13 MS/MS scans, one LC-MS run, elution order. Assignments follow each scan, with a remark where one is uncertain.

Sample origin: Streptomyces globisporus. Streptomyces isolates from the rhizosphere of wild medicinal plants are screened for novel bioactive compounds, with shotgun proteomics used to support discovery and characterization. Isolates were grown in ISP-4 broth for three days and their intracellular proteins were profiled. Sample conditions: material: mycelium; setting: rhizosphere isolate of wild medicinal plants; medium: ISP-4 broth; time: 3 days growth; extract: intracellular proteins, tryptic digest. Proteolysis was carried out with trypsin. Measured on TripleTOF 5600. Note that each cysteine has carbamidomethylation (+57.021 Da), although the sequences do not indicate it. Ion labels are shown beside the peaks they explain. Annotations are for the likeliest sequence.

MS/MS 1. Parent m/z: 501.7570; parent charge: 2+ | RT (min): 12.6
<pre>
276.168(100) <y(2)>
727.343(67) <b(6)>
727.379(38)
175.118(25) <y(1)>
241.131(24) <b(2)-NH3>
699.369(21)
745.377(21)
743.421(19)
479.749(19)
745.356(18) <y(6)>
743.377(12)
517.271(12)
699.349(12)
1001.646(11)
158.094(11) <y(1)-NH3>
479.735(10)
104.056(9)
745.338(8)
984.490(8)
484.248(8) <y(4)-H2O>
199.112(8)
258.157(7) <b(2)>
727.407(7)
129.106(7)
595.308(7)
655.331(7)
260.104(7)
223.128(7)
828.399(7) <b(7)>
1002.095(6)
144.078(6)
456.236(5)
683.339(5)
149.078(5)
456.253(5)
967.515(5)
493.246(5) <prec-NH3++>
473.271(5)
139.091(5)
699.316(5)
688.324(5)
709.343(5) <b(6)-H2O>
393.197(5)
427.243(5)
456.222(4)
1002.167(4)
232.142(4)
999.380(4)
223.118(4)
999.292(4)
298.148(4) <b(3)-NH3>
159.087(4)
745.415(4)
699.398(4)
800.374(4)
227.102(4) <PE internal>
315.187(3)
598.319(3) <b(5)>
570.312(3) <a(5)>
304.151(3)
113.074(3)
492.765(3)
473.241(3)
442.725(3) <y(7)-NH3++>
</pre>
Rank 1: TRGWPETR, 95%
From protein: 5-methyltetrahydropteroyltriglutamate--homocysteine methyltransferase (metE, A0ABN8VG45); Position in protein: 745-752; Protein's organism: Streptomyces globisporus

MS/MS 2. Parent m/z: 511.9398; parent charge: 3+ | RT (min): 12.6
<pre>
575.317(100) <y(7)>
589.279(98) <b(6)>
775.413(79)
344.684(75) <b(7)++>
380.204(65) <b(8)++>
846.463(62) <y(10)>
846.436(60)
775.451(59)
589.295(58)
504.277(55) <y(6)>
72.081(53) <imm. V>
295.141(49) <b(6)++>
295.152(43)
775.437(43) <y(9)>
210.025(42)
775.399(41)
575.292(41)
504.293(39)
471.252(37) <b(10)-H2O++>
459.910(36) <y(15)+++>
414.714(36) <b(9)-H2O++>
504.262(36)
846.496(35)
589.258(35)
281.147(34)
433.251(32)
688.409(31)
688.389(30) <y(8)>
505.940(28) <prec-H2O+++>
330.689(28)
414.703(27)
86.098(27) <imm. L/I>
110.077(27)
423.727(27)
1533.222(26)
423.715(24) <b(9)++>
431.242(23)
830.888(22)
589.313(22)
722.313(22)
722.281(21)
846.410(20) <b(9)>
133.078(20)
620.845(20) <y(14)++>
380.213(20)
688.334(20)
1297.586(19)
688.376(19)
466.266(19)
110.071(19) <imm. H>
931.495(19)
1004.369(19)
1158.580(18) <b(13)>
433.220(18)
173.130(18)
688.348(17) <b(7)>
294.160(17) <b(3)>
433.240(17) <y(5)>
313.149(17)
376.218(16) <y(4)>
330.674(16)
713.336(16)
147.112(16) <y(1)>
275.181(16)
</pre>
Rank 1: VGHGTHVASIAAGTGAK, 99%

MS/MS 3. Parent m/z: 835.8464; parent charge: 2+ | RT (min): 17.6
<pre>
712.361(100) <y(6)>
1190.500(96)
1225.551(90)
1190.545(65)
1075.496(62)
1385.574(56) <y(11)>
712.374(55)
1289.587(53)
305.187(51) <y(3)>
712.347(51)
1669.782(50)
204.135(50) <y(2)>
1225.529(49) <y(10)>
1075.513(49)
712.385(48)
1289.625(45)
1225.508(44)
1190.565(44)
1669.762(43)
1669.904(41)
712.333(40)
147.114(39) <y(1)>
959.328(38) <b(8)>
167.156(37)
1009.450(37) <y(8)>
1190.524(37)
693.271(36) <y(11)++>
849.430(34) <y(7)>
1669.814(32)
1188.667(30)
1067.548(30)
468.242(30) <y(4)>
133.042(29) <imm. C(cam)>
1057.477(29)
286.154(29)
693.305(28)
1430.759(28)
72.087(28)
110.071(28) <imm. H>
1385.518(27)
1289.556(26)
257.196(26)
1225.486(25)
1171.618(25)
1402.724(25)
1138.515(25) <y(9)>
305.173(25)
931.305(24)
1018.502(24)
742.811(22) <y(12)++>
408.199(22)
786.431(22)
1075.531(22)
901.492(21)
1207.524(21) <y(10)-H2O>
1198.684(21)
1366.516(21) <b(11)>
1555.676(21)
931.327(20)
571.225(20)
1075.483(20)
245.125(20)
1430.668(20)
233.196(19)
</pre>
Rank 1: ADVCSECHPFYTGK, 99%
From protein: Large ribosomal subunit protein bL31 (rpmE, A0A2U8NL55); Position in protein: 35-48; Protein's organism: Streptomyces globisporus

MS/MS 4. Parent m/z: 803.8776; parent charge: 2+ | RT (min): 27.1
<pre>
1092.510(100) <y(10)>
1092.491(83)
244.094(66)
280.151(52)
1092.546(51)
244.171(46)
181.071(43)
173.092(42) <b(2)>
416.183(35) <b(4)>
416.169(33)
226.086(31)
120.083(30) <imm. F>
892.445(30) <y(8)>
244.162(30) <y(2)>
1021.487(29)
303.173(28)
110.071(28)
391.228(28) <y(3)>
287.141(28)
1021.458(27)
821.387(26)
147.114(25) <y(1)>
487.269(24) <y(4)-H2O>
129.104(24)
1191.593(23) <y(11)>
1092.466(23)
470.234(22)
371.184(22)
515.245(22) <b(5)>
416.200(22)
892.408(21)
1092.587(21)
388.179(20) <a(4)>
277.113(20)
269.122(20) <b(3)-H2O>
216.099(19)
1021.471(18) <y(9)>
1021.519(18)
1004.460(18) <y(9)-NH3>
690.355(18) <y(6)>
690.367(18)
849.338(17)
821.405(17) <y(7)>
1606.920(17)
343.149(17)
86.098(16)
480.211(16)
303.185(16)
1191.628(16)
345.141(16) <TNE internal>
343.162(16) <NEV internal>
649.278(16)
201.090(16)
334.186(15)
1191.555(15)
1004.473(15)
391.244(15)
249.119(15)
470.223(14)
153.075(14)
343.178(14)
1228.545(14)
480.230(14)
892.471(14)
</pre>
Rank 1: ATNEVAEAMNANFPK, 99%
From protein: DNA-directed RNA polymerase subunit beta' (rpoC, A0A423V2V0); Position in protein: 776-790; Protein's organism: Streptomyces globisporus

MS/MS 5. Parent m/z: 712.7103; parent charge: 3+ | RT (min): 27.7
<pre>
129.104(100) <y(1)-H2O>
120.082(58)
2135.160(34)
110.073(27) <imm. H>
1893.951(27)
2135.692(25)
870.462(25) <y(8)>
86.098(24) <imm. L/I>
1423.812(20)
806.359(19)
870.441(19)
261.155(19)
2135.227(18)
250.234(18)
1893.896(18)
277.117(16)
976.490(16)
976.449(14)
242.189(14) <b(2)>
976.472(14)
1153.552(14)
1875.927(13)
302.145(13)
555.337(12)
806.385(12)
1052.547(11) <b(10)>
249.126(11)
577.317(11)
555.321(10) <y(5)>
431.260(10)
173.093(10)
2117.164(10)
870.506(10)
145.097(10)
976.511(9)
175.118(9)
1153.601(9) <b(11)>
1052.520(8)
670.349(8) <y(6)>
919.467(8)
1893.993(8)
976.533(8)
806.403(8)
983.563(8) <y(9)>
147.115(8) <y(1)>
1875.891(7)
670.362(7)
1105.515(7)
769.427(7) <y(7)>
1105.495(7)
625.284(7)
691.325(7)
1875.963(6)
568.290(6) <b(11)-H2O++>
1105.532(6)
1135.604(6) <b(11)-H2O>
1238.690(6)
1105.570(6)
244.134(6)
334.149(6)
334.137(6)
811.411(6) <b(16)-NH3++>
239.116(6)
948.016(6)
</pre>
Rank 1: LKAEVSHTADTITVDGHTIK, 90%

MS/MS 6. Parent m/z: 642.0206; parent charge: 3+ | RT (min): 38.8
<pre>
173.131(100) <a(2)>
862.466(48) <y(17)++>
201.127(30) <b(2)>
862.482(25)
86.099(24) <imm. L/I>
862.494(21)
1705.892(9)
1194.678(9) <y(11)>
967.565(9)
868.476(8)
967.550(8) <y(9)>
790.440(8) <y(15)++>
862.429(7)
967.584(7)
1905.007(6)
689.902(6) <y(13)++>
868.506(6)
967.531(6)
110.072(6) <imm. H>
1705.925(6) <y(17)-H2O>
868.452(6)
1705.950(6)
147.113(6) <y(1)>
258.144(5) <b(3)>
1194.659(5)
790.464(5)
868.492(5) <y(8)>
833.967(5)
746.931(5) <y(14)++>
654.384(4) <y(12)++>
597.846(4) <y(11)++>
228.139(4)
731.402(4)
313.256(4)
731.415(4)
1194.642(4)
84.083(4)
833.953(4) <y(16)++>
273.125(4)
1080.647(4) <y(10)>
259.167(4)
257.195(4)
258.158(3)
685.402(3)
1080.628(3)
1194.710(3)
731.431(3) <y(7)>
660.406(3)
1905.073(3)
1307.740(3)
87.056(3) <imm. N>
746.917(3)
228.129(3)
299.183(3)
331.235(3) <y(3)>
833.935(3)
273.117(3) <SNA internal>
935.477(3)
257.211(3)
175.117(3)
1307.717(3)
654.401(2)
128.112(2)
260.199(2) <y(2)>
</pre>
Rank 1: SLGSSNAINIVHATVEALK, 99%
From protein: Small ribosomal subunit protein uS5 (rpsE, A0A423V2L3); Position in protein: 150-168; Protein's organism: Streptomyces globisporus

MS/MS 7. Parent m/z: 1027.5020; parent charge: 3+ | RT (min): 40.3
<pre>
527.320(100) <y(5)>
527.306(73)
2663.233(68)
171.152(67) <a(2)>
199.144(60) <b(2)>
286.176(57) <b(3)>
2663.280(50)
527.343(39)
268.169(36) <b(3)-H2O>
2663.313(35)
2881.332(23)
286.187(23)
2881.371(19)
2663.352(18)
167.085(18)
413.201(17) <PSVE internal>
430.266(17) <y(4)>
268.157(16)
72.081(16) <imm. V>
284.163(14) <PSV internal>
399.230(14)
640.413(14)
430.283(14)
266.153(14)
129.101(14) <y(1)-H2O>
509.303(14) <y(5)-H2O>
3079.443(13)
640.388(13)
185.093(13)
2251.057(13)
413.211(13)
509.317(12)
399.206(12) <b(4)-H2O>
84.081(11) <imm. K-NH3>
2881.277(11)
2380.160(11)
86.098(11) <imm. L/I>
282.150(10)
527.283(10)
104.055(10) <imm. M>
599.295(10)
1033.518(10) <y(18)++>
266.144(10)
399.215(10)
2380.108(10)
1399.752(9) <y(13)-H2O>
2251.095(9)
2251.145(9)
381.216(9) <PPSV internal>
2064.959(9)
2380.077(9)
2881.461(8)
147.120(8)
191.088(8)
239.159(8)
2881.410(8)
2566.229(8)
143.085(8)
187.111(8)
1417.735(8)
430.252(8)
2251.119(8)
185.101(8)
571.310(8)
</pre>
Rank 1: VVSMPSVEWFEEQDQGYKDSVLPPSVK, 60%

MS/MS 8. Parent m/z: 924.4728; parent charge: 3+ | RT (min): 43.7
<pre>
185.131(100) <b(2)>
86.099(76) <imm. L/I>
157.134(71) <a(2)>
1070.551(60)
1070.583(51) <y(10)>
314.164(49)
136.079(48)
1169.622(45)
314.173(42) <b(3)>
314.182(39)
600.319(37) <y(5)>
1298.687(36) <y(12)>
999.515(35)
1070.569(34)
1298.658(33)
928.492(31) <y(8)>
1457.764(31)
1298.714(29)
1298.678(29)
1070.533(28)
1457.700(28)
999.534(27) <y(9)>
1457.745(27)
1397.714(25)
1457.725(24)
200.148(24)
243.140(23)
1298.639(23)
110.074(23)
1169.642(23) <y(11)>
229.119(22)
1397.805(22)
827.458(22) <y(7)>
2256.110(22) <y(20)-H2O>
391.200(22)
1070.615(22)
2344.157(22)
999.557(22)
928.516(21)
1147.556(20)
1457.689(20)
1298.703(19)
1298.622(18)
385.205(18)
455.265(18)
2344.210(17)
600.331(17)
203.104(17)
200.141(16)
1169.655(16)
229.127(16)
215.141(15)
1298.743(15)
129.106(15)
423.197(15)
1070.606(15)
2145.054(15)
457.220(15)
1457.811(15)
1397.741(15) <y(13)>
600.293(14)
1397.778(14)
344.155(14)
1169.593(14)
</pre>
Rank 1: ALELAQEYDLDLVEVAATARPPVCK, 90%
From protein: Translation initiation factor IF-3 (infC, A0ABN8V945); Position in protein: 70-94; Protein's organism: Streptomyces globisporus

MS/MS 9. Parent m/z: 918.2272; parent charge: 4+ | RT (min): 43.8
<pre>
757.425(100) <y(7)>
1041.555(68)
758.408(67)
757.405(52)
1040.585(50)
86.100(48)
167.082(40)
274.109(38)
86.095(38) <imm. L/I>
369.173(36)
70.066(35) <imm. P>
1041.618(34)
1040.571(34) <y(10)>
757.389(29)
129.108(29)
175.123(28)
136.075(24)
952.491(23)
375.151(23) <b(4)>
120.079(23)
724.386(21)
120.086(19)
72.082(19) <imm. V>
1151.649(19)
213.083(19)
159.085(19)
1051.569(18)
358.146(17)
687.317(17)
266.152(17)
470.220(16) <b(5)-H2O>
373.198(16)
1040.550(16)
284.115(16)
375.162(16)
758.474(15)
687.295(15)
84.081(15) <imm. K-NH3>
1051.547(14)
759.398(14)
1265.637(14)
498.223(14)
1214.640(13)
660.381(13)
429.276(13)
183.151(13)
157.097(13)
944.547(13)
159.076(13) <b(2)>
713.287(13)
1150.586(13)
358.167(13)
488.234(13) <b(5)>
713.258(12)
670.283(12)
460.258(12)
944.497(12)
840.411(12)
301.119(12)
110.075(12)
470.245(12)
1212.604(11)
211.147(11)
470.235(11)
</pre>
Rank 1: TGDTLPDAELDALKNHDAILLGAIGDPSVPSGVLER, 60%

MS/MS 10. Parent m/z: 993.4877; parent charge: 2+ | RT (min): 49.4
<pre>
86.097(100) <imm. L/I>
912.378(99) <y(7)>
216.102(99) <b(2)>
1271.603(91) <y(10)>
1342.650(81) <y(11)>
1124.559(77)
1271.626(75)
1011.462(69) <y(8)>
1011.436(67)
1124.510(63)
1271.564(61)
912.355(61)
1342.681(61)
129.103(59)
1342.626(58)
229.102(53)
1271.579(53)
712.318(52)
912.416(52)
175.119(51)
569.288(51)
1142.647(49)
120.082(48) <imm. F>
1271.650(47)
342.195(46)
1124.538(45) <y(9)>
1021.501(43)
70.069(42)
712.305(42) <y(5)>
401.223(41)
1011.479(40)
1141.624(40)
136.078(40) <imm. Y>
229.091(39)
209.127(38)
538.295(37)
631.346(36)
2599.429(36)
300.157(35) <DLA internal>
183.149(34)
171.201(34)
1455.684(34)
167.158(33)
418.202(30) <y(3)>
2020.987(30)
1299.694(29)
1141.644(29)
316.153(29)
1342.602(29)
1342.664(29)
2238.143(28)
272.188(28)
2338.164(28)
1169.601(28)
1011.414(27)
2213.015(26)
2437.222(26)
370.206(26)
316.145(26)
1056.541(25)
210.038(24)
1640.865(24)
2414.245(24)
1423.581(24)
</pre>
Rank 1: SQSLDLAFLVAEMYRDQ, 99%

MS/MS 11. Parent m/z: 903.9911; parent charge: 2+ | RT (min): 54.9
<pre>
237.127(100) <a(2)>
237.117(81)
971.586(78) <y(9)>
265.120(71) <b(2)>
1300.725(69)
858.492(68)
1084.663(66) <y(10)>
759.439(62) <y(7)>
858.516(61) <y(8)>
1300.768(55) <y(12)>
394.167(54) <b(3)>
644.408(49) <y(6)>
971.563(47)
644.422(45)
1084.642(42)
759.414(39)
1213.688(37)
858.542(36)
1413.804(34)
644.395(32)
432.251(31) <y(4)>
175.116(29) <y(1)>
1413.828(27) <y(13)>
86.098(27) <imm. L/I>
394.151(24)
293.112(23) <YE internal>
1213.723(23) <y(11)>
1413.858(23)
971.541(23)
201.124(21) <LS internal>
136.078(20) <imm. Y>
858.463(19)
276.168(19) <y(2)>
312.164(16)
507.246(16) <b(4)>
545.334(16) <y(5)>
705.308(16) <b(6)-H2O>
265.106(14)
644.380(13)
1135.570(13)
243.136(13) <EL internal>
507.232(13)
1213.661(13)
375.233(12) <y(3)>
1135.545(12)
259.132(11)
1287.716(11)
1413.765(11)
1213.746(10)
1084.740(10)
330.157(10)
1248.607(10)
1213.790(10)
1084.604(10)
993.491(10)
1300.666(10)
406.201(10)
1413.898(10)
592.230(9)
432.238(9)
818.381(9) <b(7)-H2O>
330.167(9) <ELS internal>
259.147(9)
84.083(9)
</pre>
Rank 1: TYELSELLVDVLGVTR, 99%

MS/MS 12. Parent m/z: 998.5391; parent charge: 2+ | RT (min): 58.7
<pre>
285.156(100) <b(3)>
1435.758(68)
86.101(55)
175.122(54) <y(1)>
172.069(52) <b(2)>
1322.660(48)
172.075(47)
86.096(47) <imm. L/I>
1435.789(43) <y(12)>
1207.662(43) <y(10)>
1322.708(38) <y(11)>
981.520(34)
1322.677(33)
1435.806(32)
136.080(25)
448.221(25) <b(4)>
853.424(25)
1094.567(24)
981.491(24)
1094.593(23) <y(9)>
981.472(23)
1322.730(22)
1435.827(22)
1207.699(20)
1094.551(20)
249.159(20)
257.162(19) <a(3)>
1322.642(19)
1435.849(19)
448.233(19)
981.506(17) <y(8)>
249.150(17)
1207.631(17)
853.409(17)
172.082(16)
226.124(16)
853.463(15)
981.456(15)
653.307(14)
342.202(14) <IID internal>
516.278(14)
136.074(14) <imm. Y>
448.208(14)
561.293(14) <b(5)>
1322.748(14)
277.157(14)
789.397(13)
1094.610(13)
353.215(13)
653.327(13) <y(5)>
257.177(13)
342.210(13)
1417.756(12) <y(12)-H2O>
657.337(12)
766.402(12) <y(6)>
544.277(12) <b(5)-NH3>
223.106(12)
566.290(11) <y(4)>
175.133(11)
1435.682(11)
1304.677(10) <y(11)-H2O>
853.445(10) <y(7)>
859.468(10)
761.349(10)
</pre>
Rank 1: NGIYIIDLLQSLSYIDR, 99%
From protein: Small ribosomal subunit protein uS2 (rpsB, A0ABN8UUG4); Position in protein: 36-52; Protein's organism: Streptomyces globisporus

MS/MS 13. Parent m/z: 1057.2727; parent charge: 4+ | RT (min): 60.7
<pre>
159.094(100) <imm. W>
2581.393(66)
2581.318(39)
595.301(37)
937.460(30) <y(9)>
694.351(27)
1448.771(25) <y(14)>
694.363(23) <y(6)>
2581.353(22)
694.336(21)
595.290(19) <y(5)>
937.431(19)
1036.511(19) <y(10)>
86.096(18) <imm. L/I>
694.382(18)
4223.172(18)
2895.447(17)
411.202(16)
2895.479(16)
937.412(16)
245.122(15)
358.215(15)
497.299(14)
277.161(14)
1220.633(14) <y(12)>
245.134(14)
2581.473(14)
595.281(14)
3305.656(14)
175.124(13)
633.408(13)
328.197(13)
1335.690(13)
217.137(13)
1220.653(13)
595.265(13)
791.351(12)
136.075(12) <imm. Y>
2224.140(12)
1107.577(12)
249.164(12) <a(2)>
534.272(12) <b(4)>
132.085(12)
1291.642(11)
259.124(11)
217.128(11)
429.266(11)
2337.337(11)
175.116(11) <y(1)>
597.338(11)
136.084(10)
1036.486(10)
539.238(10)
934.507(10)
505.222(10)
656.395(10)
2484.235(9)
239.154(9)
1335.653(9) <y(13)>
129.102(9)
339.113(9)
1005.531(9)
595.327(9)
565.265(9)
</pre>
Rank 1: YLWAQEEPANQGAWPFIALNLIDHLDLAVGADVPHGER, 60%